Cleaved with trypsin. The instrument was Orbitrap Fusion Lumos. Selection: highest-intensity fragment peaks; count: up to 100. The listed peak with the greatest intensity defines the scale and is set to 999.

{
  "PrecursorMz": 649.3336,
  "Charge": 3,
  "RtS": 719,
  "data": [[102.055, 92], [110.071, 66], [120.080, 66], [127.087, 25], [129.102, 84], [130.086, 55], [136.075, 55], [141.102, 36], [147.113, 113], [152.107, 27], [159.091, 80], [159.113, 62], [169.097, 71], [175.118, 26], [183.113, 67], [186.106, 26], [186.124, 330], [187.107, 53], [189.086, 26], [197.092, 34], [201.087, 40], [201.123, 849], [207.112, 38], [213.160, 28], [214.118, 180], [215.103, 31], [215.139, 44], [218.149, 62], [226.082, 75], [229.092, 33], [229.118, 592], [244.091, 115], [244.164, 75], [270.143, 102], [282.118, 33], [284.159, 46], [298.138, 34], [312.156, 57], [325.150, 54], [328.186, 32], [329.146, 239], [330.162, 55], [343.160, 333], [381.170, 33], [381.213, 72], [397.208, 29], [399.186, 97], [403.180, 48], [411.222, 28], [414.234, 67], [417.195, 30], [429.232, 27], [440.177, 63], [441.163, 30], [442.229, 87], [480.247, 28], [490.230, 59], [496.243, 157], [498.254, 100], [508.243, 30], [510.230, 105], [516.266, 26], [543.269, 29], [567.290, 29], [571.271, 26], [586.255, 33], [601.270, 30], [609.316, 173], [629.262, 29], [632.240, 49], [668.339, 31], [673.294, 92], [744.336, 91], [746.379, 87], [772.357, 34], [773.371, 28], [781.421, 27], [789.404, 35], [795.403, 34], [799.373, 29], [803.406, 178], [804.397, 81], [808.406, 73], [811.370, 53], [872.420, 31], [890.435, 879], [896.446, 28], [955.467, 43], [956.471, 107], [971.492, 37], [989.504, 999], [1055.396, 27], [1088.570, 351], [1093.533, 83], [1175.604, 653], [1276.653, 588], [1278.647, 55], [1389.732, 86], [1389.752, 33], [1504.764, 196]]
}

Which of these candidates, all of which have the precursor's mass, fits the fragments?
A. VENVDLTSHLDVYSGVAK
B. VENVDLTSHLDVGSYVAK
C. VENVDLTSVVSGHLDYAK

Option: C; peptide: VENVDLTSVVSGHLDYAK. Matched fragment ions of the b and y series: 11 for A, 12 for B and 16 for C.

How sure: 99%
Peak assignments: 102.06 imm E; 110.07 imm H; 129.10 y1-H2O; 130.09 y1-NH3; 136.08 imm Y; 147.11 y1; 159.11 internal SV-CO; 169.10 internal SV-H2O; 186.12 internal NV-CO; 187.11 internal SV; 189.09 internal TS; 201.12 a2; 214.12 internal NV; 215.10 internal VD; 215.14 internal LT; 218.15 y2; 226.08 internal EN-H2O; 229.12 b2; 244.09 internal EN; 282.12 internal SGH; 325.15 b3-H2O; 328.19 internal VDL; 329.15 internal NVD; 343.16 b3; 381.21 y3; 414.23 a4; 417.20 internal DLTS; 429.23 internal VDLT; 442.23 b4; 496.24 y4; 746.38 y6; 803.41 y7; 872.42 y8-H2O; 890.44 y8; 971.49 y9-H2O; 989.50 y9; 1088.57 y10; 1175.60 y11; 1276.65 y12; 1389.73 y13; 1504.76 y14